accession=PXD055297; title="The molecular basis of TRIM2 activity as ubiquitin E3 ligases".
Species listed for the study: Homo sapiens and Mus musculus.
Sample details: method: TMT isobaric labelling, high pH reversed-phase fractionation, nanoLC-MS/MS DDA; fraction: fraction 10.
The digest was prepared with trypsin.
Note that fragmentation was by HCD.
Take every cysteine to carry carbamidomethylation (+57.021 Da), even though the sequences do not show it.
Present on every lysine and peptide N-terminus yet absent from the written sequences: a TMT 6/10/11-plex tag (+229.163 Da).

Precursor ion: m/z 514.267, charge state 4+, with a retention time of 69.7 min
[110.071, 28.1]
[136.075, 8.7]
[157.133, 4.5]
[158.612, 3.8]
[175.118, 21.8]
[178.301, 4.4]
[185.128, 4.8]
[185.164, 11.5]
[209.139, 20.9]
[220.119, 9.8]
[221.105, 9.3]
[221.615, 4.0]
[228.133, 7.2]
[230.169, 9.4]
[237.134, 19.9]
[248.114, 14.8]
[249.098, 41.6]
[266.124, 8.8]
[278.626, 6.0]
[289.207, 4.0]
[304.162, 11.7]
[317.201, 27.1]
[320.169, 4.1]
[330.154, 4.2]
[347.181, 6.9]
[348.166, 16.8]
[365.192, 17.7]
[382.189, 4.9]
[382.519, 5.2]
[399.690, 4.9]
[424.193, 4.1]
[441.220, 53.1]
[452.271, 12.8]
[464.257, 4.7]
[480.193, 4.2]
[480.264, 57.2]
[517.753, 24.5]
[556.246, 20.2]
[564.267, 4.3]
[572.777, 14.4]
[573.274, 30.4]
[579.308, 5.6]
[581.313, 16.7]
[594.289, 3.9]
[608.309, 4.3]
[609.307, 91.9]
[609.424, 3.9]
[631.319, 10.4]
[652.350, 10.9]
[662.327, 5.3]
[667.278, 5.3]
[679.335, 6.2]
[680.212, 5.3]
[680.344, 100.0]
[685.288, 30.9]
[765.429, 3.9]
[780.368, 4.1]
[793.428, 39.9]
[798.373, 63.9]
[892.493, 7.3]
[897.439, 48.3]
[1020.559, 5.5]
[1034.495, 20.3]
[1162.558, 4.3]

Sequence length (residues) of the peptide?
The peptide is 15 residues long.

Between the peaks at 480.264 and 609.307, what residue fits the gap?
The difference is 129.043, which corresponds to glutamate (E), residue mass 129.043.

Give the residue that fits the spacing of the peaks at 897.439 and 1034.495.
Difference 137.056, in line with histidine (H) (residue mass 137.059).

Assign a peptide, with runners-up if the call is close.
#1 SYEALVQHVIEDHER, very high

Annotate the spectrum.
110.071: imm H, 136.075: imm Y, 157.133: int. AL-CO, 175.118: y1, 185.128: int. AL, 209.139: int. HV-CO, 228.133: int. VQ, 230.169: intact tag, 237.134: int. HV, 266.124: int. QH, 278.626: y4++, 289.207: a1, 304.162: y2, 317.201: b1, 365.192: int. VQH, 399.690: y6++, 424.193: y3-NH3, 441.220: y3, 452.271: a2, 464.257: int. VQHV, 480.264: b2, 517.753: y8++, 556.246: y4, 572.777: y9-H2O++, 573.274: y9-NH3++, 579.308: b8++, 581.313: a3, 609.307: b3, 631.319: y10++, 652.350: a4, 662.327: b4-H2O, 667.278: y5-H2O, 680.344: b4, 685.288: y5, 765.429: a5, 780.368: y6-H2O, 793.428: b5, 798.373: y6, 892.493: b6, 897.439: y7, 1020.559: b7, 1034.495: y8, 1162.558: y9